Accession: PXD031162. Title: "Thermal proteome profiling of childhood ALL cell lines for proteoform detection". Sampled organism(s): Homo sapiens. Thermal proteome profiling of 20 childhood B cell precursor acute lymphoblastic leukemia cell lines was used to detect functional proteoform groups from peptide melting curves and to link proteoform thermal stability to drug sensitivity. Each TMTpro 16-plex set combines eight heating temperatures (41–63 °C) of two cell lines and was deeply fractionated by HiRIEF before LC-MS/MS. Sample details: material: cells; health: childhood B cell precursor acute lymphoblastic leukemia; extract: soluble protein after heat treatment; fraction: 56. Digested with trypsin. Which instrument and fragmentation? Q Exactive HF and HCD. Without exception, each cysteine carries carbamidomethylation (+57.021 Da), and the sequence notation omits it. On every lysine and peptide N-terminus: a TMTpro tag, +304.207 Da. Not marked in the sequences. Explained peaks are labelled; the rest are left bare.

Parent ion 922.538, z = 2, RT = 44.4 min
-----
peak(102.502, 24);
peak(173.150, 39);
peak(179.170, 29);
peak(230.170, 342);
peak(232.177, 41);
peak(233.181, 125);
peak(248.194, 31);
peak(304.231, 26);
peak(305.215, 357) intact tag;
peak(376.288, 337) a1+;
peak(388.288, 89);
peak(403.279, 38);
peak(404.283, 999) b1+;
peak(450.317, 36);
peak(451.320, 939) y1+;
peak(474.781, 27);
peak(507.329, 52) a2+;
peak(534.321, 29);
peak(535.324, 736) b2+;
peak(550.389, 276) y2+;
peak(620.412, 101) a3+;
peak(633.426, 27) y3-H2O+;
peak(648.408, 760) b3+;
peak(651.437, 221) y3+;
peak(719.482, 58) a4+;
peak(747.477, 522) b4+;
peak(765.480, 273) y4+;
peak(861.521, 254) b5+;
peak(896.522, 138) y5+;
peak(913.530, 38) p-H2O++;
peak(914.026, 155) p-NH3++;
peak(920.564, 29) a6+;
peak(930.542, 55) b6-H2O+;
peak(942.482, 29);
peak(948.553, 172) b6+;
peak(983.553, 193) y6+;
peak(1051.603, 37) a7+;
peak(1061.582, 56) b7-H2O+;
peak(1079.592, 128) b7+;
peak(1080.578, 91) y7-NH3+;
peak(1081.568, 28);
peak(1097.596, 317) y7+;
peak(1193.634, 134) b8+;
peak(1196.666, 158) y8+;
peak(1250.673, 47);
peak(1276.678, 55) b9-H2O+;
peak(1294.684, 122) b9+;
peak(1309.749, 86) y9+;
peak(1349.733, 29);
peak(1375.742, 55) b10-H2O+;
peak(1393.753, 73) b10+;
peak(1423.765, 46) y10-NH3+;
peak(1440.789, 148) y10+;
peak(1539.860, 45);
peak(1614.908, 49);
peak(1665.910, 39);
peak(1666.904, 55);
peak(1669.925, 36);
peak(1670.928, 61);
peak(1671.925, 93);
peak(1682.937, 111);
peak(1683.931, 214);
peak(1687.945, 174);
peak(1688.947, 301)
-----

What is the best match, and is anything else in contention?
VMLVNSMNTVK
Probability: 0.99

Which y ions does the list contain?
y1, y2, y3, y4, y5, y6, y7, y8, y9 and y10.

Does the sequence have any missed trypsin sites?
No missed sites.

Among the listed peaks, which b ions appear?
b1, b2, b3, b4, b5, b6, b7, b8, b9 and b10.

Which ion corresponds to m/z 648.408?
You are looking at b3+ at m/z 648.408, which corresponds to the first 3 residues (VML), charge 1+.